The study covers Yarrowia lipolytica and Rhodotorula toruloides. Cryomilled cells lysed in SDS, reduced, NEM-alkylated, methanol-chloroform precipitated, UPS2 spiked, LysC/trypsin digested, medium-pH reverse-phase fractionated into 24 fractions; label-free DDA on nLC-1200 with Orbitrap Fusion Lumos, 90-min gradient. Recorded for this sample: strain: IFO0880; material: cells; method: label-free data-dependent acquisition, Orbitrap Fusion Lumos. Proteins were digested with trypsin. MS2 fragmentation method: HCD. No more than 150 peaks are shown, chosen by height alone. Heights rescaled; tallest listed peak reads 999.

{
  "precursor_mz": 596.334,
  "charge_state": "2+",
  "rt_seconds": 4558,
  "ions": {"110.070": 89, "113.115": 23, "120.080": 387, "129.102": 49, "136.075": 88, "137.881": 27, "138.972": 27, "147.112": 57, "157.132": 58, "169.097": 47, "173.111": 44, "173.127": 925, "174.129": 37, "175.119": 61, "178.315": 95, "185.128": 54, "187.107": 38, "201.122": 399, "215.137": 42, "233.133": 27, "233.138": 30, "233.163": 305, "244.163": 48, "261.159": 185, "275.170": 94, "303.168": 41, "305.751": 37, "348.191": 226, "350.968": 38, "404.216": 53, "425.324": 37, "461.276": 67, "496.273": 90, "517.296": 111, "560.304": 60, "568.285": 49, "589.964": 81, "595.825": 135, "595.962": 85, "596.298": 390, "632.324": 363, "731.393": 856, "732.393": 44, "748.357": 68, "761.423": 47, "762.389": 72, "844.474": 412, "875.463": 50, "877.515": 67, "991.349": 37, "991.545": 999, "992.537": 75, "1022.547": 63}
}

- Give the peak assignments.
  991.55 → y9
173.13 → a2
731.39 → y7
844.47 → y8
201.12 → b2
120.08 → imm(F)
632.32 → y6
233.16 → int(IF-CO)
348.19 → b3
261.16 → int(IF)
517.30 → y5
275.17 → y3
496.27 → y9²⁺
461.28 → b4
147.11 → y1
404.22 → y4
129.10 → y1-H2O
732.39 → y7 M+1
174.13 → a2 M+1

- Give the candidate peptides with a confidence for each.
  SIFLVDIEGAK (0.99)